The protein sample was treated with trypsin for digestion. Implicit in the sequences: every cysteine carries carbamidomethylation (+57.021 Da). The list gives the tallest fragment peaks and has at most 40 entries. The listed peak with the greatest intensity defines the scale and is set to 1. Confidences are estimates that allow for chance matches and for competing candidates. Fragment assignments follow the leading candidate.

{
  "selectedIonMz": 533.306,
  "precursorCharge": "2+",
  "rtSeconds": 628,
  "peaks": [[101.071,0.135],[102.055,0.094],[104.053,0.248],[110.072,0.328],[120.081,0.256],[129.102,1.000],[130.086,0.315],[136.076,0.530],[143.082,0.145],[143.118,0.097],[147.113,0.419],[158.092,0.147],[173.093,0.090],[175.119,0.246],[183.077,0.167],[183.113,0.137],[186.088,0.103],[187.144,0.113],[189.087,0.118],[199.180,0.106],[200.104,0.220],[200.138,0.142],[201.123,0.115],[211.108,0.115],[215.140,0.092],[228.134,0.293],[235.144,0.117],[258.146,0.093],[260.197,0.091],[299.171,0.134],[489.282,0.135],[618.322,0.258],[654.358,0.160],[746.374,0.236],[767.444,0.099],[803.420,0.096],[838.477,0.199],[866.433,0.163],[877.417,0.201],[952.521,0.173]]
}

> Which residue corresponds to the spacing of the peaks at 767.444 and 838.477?
The peaks are 71.033 apart, matching alanine (A) with residue mass 71.037.

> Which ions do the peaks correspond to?
ion	m/z
y(1) +K	147.113
y(2) +I	260.197
y(5) +EQH	654.358
y(6) +L	767.444
y(7) +A	838.477
y(8) +N	952.521
b(2) +IN	228.134
b(3) +A	299.171
y(1)-H2O	129.102
y(1)-NH3	130.086
b(2)-NH3	211.108
a(2)	200.138
imm. Q	101.071
imm. E	102.055
imm. H	110.072

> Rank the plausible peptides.
INALEQHIK (0.99)
Apparently also in the isolation window: STMQELNSR/2 at m/z 533.25, with y(1) 175.119, b(2) 189.087, y(4) 489.282, y(5) 618.322, y(6) 746.374, y(7) 877.417